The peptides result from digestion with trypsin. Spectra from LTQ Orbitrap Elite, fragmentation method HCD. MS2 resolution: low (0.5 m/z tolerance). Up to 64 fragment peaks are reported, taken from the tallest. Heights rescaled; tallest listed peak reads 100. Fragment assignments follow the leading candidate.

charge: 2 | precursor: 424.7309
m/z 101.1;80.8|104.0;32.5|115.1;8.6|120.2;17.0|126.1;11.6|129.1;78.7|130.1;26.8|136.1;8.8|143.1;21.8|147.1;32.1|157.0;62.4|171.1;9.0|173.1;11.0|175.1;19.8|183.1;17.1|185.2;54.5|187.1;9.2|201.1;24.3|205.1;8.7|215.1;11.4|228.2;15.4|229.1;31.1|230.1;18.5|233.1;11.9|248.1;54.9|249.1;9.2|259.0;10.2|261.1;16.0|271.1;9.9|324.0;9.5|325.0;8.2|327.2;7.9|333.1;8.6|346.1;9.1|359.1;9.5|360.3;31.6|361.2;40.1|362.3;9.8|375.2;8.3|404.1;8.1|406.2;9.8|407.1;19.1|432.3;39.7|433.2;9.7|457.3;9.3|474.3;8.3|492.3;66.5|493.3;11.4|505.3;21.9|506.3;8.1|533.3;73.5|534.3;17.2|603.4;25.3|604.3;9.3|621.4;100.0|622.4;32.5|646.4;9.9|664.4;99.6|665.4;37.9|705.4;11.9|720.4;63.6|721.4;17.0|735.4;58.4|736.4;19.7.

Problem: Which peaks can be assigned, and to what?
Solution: [(621.4, "y5"), (101.1, "a2"), (129.1, "b2 or y1-H2O"), (492.3, "y4"), (720.4, "y6"), (248.1, "y2"), (361.2, "y3"), (104.0, "immonium M"), (622.4, "y5 isotope"), (147.1, "y1"), (603.4, "y5-H2O"), (721.4, "y6 isotope"), (228.2, "b3"), (493.3, "y4 isotope"), (362.3, "y3 isotope"), (474.3, "y4-H2O")]

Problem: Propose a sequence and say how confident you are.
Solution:
#1 GAVEMLTK | 99%

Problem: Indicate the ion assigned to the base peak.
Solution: What appears at m/z 621.4 is y5, namely the last 5 residues (EMLTK), charge 1+.

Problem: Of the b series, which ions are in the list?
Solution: b3.

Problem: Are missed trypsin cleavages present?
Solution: Count: 0.

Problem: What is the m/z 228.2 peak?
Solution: The ion b3 gives the peak at m/z 228.2; it corresponds to the first 3 residues (GAV), charge 1+.